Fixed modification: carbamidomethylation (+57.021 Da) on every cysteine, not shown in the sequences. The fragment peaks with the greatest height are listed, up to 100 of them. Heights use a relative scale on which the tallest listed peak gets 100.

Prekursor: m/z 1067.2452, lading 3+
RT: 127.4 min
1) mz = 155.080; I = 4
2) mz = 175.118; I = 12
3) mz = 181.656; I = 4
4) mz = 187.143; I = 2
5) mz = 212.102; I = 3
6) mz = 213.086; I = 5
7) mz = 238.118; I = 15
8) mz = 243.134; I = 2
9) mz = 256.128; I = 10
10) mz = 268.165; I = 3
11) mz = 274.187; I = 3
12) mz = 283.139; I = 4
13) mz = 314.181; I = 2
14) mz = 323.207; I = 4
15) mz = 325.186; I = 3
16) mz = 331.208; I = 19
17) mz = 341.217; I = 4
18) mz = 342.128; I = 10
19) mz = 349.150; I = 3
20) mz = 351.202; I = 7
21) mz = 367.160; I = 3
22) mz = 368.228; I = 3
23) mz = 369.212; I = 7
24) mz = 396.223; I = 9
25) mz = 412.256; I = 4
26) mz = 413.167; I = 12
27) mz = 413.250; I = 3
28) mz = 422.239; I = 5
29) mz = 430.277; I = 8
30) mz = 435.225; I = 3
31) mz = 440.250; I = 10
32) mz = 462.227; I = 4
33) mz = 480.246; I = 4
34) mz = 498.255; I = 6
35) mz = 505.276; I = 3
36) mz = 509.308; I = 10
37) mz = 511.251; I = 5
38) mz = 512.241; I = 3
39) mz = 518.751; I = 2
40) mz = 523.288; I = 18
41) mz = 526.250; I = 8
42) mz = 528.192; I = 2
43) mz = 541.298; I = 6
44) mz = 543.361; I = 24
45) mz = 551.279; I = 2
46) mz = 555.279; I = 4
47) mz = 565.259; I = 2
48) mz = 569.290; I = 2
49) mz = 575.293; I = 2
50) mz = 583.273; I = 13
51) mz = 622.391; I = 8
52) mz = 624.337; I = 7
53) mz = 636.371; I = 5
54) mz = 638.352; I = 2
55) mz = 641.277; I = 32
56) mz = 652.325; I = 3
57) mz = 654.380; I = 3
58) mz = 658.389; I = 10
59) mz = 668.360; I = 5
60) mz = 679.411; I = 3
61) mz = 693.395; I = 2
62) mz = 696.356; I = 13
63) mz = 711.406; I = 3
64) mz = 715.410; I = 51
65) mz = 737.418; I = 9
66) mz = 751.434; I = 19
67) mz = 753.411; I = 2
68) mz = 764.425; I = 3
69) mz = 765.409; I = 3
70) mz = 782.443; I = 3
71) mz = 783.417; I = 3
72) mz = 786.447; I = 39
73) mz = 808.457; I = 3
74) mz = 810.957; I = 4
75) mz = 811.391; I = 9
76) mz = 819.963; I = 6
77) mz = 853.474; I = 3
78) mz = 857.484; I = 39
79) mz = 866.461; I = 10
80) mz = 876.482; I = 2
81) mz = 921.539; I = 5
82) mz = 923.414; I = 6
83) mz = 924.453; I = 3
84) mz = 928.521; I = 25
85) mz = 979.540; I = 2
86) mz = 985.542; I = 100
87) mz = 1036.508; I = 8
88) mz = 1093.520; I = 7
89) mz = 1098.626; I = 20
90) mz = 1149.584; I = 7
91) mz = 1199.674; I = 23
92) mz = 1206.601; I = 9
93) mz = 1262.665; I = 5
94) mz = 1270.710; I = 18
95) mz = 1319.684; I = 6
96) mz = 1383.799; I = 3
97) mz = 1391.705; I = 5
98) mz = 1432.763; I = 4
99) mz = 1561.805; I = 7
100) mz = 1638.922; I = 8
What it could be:
1. GIPDEAIDPGGALLLEPGTLATLGAAAGDLVGVR | 99%
Chemical formula: C141H235N37O47 | Calculated mass: 3198.7136 Da | Explained intensity: 73% | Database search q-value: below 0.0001 | Protein: Uncharacterized protein (Rv0613c, I6Y897) | Organism: Mycobacterium tuberculosis | Precursor neutral mass: 3198.714 Da
Ions assigned:
985.542	y11
715.410	y7
786.447	y8
857.484	y9
641.277	int. PDEAID
928.521	y10
543.361	y5
1199.674	y13
1098.626	y12
331.208	y3
1270.710	y14
238.118	int. PGT-H2O
696.356	b7
583.273	b6
175.118	y1
413.167	int. PDEA
658.389	y6
342.128	int. PDE
256.128	int. PGT
509.308	int. PGGALL
440.250	int. PGTLA
396.223	int. PGGAL
811.391	b8
1206.601	b13
526.250	int. PDEAI
430.277	y4
1638.922	y18
1561.805	b16
369.212	int. PGTL
1093.520	b12
819.963	y18^2
541.298	y12-NH3^2
1319.684	b14
213.086	int. PD
668.360	a7
810.957	y18-H2O^2
283.139	int. PGGA
155.080	int. PG
555.279	a6
1432.763	b15
1383.799	y15
274.187	y2
212.102	int. PGG
268.165	b3
413.250	y4-NH3
243.134	int. LE
314.181	y3-NH3
565.259	b6-H2O

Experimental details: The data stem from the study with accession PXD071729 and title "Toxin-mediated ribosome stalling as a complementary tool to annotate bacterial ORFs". Taxon: Mycobacterium tuberculosis H37Rv. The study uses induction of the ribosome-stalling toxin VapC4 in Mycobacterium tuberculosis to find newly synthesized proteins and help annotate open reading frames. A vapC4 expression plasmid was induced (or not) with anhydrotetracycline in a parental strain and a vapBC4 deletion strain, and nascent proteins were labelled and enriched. Enzyme: trypsin. Recorded on Orbitrap Eclipse.